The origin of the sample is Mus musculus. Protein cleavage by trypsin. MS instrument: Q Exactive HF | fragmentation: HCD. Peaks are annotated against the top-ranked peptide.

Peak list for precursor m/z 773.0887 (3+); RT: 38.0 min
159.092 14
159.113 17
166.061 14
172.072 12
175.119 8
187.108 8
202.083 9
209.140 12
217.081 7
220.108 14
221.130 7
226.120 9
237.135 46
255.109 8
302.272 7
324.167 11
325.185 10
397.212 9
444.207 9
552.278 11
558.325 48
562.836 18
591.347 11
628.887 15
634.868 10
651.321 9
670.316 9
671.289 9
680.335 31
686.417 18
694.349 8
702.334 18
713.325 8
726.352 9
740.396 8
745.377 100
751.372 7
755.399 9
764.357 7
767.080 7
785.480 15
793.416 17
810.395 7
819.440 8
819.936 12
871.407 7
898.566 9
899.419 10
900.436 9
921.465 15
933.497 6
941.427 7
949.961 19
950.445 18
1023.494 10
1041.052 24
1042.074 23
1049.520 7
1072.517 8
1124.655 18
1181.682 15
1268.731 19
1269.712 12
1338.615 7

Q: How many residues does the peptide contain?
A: 22 residues long.

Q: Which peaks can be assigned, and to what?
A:
558.325 y6
686.417 y7 +K
785.480 y8 +V
898.566 y9 +L
1124.655 y11 +PE
562.836 y11²⁺
1181.682 y12 +G
591.347 y12²⁺
1268.731 y13 +S
634.868 y13²⁺
1041.052 y20²⁺
237.135 b2 +VH
324.167 b3 +S
552.278 b5 +EV
680.335 b6 +Q
793.416 b7 +L
397.212 b7²⁺
921.465 b8 +Q
1049.520 b9 +Q
209.140 a2
767.080 p-H2O³⁺
159.113 SV-CO internal
187.108 SV internal
217.081 SE internal
226.120 PGA internal
444.207 SEVQ internal

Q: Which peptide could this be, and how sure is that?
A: VHSEVQLQQSGPELVKPGASVK (almost certain, 99%)

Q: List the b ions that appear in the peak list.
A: b2, b3, b5, b6, b7, b8 and b9.

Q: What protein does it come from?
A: Ig heavy chain V region 108A (Igh-VJ558, P01758), residues 17 to 38 (other genes whose proteins hold it: 2).